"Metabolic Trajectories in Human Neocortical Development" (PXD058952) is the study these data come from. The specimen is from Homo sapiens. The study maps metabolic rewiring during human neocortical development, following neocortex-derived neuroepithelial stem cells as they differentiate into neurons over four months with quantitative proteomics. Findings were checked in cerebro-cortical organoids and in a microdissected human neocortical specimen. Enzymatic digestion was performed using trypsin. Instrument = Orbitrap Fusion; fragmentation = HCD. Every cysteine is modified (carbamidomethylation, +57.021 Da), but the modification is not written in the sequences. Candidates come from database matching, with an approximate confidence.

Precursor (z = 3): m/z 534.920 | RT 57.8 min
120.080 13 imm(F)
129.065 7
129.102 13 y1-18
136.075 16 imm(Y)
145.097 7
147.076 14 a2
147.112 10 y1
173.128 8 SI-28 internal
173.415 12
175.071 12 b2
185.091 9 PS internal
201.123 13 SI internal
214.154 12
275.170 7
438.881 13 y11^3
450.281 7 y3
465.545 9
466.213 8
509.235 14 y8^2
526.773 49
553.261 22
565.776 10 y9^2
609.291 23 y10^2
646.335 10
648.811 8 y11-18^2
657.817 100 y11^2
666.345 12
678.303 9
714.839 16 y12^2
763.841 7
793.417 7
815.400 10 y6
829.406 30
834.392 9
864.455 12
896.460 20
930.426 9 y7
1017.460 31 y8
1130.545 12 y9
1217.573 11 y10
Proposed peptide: SSNPSISDDSYFRK
Est. probability: 99%
PTMs: none | Theoretical neutral mass: 1601.7322 Da | Bonds covered: 9 of 13 | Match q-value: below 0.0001 | Order not shown by the fragments: D9-Y11, F12-R13